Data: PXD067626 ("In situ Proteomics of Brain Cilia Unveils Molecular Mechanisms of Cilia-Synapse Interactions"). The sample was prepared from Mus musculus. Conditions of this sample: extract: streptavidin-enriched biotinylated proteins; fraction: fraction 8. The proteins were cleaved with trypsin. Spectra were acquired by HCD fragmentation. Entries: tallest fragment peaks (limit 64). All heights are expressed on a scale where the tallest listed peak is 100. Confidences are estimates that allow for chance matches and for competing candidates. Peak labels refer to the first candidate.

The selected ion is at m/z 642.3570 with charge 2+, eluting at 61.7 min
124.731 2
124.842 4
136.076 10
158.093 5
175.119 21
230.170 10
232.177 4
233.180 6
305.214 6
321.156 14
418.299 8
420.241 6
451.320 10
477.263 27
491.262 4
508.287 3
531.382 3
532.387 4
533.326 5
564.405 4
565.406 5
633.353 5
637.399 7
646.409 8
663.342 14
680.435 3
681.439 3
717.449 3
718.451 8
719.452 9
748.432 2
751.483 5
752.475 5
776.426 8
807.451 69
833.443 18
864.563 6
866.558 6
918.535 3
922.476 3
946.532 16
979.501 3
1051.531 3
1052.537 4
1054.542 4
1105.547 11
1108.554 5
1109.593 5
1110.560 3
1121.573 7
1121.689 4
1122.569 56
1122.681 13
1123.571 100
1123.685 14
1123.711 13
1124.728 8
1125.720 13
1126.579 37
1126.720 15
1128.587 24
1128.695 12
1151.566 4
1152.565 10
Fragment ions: y1 at 175.119; y4 at 508.287; y6 at 807.451; y7 at 922.476; b2 at 477.263; b3 at 663.342; b4 at 776.426; b5 at 833.443; b6 at 946.532; b7 at 1109.593; y1-NH3 at 158.093; y2-NH3 at 321.156; y4-NH3 at 491.262; a4 at 748.432; a6 at 918.535; precursor-H2O²⁺ at 633.353; immonium Y at 136.076; cleaved tag at 305.214
Matches:
1) [TMTpro]-GDWIGLYR (0.50)
2) [TMTpro]-GDWLGLYR (0.50)
These differ only by I and L, which have the same mass.